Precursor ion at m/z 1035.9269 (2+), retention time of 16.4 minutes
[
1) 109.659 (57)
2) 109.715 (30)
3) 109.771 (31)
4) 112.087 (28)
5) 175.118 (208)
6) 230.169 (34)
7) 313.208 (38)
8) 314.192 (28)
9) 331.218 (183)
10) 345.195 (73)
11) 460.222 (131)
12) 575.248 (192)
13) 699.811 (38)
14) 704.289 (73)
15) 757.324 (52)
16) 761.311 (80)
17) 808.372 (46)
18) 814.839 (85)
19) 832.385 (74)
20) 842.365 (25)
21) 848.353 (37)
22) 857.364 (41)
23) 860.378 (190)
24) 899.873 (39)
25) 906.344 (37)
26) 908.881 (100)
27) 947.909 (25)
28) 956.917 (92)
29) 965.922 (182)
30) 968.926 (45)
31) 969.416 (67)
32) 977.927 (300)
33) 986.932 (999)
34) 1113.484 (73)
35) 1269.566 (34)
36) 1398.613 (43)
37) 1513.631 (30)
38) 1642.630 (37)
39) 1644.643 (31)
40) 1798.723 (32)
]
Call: [+229.1629]-DDDEGVPS[+79.9663]ENEEDRR
Estimated confidence: 99%
Next best: none in contention
Formula: C75[13C]4H125N23[15N]O39P; Theoretical neutral mass: 2069.8378 Da; Mass error: +0.7 ppm; Share of listed intensity explained: 70%; Backbone bonds with an ion: 8 of 14; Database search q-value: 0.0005; From protein: A-kinase anchor protein 13 isoform X1 (akap13, A0A8M3AWE0); Taxon: Danio rerio; Order not fixed by the main ion series: P7-D13
Interpreted peaks:
[
1) 109.659 (57) [unassigned]
2) 109.715 (30) [unassigned]
3) 109.771 (31) [unassigned]
4) 112.087 (28) [imm. R-NH3]
5) 175.118 (208) [y1]
6) 230.169 (34) [cleaved tag]
7) 313.208 (38) [y2-H2O]
8) 314.192 (28) [y2-NH3]
9) 331.218 (183) [y2]
10) 345.195 (73) [b1]
11) 460.222 (131) [b2]
12) 575.248 (192) [b3]
13) 699.811 (38) [y12-H3PO4^2]
14) 704.289 (73) [b4]
15) 757.324 (52) [y13-H3PO4^2]
16) 761.311 (80) [b5]
17) 808.372 (46) [unassigned]
18) 814.839 (85) [y14-H3PO4^2]
19) 832.385 (74) [a6]
20) 842.365 (25) [b6-H2O]
21) 848.353 (37) [unassigned]
22) 857.364 (41) [unassigned]
23) 860.378 (190) [b6]
24) 899.873 (39) [b14-H3PO4^2]
25) 906.344 (37) [unassigned]
26) 908.881 (100) [unassigned]
27) 947.909 (25) [unassigned]
28) 956.917 (92) [unassigned]
29) 965.922 (182) [unassigned]
30) 968.926 (45) [unassigned]
31) 969.416 (67) [unassigned]
32) 977.927 (300) [unassigned]
33) 986.932 (999) [parent-H3PO4^2]
34) 1113.484 (73) [y9-H3PO4]
35) 1269.566 (34) [y11-H3PO4]
36) 1398.613 (43) [y12-H3PO4]
37) 1513.631 (30) [y13-H3PO4]
38) 1642.630 (37) [unassigned]
39) 1644.643 (31) [unassigned]
40) 1798.723 (32) [unassigned]
]

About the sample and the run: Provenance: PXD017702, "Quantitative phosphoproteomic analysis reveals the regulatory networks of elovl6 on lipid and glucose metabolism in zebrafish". Biological source: Danio rerio. Recorded for this sample: material: liver; extract: IMAC phosphopeptide enrichment; tmt mix: wild type and elovl6 knockout livers. Digestion of the proteins employed trypsin. Fragmentation: HCD; instrument: Q Exactive Plus.